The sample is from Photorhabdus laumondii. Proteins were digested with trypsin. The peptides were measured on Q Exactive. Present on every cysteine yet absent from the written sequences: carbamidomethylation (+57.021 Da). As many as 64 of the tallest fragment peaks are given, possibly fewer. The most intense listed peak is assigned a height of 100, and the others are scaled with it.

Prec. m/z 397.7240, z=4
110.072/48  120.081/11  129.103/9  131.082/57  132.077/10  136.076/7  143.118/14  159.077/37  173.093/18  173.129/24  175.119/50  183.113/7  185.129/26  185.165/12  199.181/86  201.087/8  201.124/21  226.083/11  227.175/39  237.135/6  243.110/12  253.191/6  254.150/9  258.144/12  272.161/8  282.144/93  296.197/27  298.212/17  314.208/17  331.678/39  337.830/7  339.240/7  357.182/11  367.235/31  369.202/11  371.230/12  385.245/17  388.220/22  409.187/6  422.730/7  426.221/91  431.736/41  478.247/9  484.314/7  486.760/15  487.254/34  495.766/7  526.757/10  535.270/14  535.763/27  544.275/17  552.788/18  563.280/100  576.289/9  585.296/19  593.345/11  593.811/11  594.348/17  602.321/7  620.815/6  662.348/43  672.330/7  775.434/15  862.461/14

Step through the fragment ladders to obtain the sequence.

Converting the precursor at m/z 397.7240 (4+) to neutral mass gives 1586.867 Da.

y ladder, starting at 19.018 for water plus a proton, read from the C-terminus:
y1 175.119: +156.101 = R
y3 369.202: +194.083 = possibly G + H
y4 426.221: +57.019 = G
y5 563.280: +137.059 = H
y6 662.348: +99.068 = V
y7 775.434: +113.086 = L/I
y8 862.461: +87.027 = S
From the last y ion to the whole peptide (MH+): 725.41 = unidentified residues

b ions: N-terminus first, starting mass one proton (1.007):
b2 227.175: +226.168 = perhaps L/I + L/I
b3 314.208: +87.033 = S
b4 385.245: +71.037 = A
b5 484.314: +99.069 = V

b 484.314 plus y 862.461 differs from the neutral mass plus two protons by 242.11 = possibly N + Q

These singly charged ions give only part of the sequence: [gap 226.168]SAV[gap 242.11]SLVHG[gap 194.083]R. L is written for L/I.

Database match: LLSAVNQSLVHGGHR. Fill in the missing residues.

- LL: calculated 226.168, observed 226.168
- NQ: calculated 242.102, observed 242.11
- GH: calculated 194.080, observed 194.083
Calculated mass 1586.864 Da; observed 1586.867 Da.

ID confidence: 0.99
Assigned peaks:
563.280 y5
282.144 y5 2+
426.221 y4
199.181 a2
131.082 internal-SA-CO
175.119 y1
110.072 immonium H
662.348 y6
431.736 y8 2+
331.678 y6 2+
227.175 b2
159.077 internal-SA
487.254 y9-NH3 2+
367.235 b4-H2O
296.197 b3-H2O
173.129 internal-LS-CO
388.220 y7 2+
201.124 internal-LS
552.788 y10 2+
544.275 y10-NH3 2+
385.245 b4
314.208 b3
775.434 y7
486.760 y9-H2O 2+
862.461 y8
243.110 internal-NQ
371.230 internal-LSAV
258.144 internal-SAV
369.202 y3
593.811 y11-NH3 2+
254.150 internal-LSA-H2O
272.161 internal-LSA
484.314 b5
422.730 y8-H2O 2+
495.766 y9 2+
183.113 internal-LS-H2O
602.321 y11 2+
237.135 internal-VH